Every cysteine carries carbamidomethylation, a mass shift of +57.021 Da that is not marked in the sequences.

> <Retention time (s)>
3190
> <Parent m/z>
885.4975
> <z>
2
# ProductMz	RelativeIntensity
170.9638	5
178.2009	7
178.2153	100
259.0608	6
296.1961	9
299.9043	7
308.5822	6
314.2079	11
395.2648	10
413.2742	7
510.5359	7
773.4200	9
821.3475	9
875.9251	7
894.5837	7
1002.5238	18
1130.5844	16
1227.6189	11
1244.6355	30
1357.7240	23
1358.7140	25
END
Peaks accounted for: 296.1961 b3-H2O, 314.2079 b3, 395.2648 b4-H2O, 413.2742 b4, 773.4200 y5, 1002.5238 y7, 1130.5844 y8, 1227.6189 y9-NH3, 1244.6355 y9, 1357.7240 y10
Proposed sequence: VLTVINQTQK(+114.04)ENLR
Reliability: 90%
Mods: a diglycine remnant of ubiquitin on K10 | Elemental formula: C75H132N24O25 | Precursor error: +0.5 ppm | Precursor neutral mass: 1768.980 Da | Residues whose order the peaks leave open: V1-T3, T8-Q9, K10-R14

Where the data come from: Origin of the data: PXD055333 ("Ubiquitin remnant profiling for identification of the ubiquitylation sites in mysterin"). The sample under study is from Homo sapiens. Sample details: strain: HEK293T; material: cells; genotype: mysterin RING finger mutant (H4014N) overexpression; extract: K-ε-GG ubiquitin remnant peptide enrichment. enzyme=trypsin. Instrument: Orbitrap Fusion Lumos (fragmentation by HCD).